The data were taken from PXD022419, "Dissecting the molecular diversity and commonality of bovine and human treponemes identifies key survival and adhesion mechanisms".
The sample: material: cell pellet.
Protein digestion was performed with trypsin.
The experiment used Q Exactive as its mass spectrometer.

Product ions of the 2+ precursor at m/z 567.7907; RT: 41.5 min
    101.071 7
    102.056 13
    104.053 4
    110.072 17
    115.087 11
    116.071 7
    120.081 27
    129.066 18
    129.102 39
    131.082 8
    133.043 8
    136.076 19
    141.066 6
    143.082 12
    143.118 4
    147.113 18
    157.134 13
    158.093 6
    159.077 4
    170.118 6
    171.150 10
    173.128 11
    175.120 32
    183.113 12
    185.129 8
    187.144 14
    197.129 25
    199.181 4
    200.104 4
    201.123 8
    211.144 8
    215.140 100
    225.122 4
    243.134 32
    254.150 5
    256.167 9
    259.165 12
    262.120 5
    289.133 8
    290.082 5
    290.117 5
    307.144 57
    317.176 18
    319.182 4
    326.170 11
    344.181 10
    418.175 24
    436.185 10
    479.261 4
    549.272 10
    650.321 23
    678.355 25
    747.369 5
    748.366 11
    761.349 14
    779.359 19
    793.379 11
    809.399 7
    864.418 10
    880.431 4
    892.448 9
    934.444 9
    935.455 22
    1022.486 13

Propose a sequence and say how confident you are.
{"EIIETLEC(+57.02)K": "firm"}

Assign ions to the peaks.
y(1) 147.113 | y(2) 307.144 | y(3) 436.185 | y(4) 549.272 | y(5) 650.321 | y(6) 779.359 | y(7) 892.448 | b(2) 243.134 | y(1)-H2O 129.102 | y(2)-H2O 289.133 | y(2)-NH3 290.117 | y(3)-H2O 418.175 | y(6)-H2O 761.349 | b(2)-H2O 225.122 | a(1) 102.056 | a(2) 215.140 | int IET-H2O 326.170 | int IET 344.181 | imm C(cam) 133.043